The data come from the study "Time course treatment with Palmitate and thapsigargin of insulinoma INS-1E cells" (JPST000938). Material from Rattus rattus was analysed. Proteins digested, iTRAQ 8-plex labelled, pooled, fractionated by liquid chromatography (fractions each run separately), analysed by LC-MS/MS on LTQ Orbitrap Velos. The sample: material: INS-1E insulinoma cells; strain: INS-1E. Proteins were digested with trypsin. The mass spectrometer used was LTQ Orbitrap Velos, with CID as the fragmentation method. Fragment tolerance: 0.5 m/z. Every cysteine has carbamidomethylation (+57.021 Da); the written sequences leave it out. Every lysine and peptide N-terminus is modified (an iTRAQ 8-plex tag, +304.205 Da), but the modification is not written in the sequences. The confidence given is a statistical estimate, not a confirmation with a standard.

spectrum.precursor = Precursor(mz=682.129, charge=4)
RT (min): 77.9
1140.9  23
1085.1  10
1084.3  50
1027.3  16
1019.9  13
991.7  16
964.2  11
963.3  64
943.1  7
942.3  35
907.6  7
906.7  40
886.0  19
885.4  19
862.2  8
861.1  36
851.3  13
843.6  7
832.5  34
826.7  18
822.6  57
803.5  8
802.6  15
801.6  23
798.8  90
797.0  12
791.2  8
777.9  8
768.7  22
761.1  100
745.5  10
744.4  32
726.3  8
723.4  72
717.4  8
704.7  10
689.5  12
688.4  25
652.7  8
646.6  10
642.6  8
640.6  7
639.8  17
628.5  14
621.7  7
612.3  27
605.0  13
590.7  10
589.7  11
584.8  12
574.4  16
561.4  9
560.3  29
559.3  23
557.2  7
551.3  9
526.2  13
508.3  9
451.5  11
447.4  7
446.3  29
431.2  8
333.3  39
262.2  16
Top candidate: EAIKGAGTDEACLIEILASR (confidence 99%)
Mods: only the fixed ones | Calculated monoisotopic mass: 2724.4941 Da | Explained intensity: 31% | Bonds covered: 10 of 19 | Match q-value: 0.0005 | Neutral mass: 2724.487 Da | Order not shown by the fragments: E1-K4, G5-E10, S19-R20
Matched peaks:
1140.9  23 b16++
1085.1  10 unknown
1084.3  50 b15++
1027.3  16 unknown
1019.9  13 b14++
991.7  16 unknown
964.2  11 unknown
963.3  64 b13++
943.1  7 unknown
942.3  35 unknown
907.6  7 unknown
906.7  40 b12++
886.0  19 unknown
885.4  19 unknown
862.2  8 unknown
861.1  36 unknown
851.3  13 unknown
843.6  7 unknown
832.5  34 unknown
826.7  18 b11++
822.6  57 unknown
803.5  8 unknown
802.6  15 y7 isotope
801.6  23 y7
798.8  90 unknown
797.0  12 unknown
791.2  8 b10++
777.9  8 unknown
768.7  22 unknown
761.1  100 unknown
745.5  10 unknown
744.4  32 unknown
726.3  8 unknown
723.4  72 unknown
717.4  8 unknown
704.7  10 unknown
689.5  12 y6 isotope
688.4  25 y6
652.7  8 unknown
646.6  10 unknown
642.6  8 unknown
640.6  7 unknown
639.8  17 unknown
628.5  14 unknown
621.7  7 unknown
612.3  27 unknown
605.0  13 unknown
590.7  10 unknown
589.7  11 unknown
584.8  12 unknown
574.4  16 unknown
561.4  9 unknown
560.3  29 unknown
559.3  23 y5
557.2  7 unknown
551.3  9 unknown
526.2  13 b4++
508.3  9 unknown
451.5  11 unknown
447.4  7 y4 isotope
446.3  29 y4
431.2  8 unknown
333.3  39 y3
262.2  16 y2